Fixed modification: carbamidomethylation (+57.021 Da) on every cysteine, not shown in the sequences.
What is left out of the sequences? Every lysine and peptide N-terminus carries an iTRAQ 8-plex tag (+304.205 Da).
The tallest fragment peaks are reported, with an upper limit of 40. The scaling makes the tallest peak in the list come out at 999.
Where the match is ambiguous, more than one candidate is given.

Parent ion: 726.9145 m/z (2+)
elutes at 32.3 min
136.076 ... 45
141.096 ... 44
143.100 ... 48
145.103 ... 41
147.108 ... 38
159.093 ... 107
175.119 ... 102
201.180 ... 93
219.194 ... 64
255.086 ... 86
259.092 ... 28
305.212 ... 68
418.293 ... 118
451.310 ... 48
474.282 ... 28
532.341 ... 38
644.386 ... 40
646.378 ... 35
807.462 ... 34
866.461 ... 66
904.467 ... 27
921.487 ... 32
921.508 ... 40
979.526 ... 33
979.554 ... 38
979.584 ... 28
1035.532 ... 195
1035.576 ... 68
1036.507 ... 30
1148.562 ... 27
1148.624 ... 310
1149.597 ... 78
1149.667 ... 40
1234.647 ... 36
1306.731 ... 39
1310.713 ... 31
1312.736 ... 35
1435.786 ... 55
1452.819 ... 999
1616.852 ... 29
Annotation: y1 +R (175.119); y3 +WL (474.282); y5 +GI (644.386); y6 +Y (807.462); y7 +N (921.487); y8 +N (1035.532); b1 +I (418.293); b2 +N (532.341); b3 +N (646.378); b5 +YG (866.461); b6 +I (979.554); y7-NH3 (904.467); b7-NH3 (1148.624); precursor (1452.819); Imm-Y (136.076); Imm-W (159.093); tag ion (305.212)
Proposed peptide: INNYGIWLR
Reliability: almost certain, 99%
Modified residues: only the fixed ones; Molecular formula: C61[13C]7H105N18[15N]O16; Calculated monoisotopic mass: 1451.8192 Da; Intensity explained: 68%; Bond coverage: 7 of 8; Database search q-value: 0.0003; Precursor neutral mass: 1451.814 Da

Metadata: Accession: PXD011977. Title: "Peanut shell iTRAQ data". Taxonomy: Arachis hypogaea. Recorded for this sample: run type: fraction series; material: shell; extract: high-pH reversed-phase peptide fraction; itraq channels: mixed treatment conditions. The enzyme used for digestion was trypsin. Acquired on TripleTOF 5600.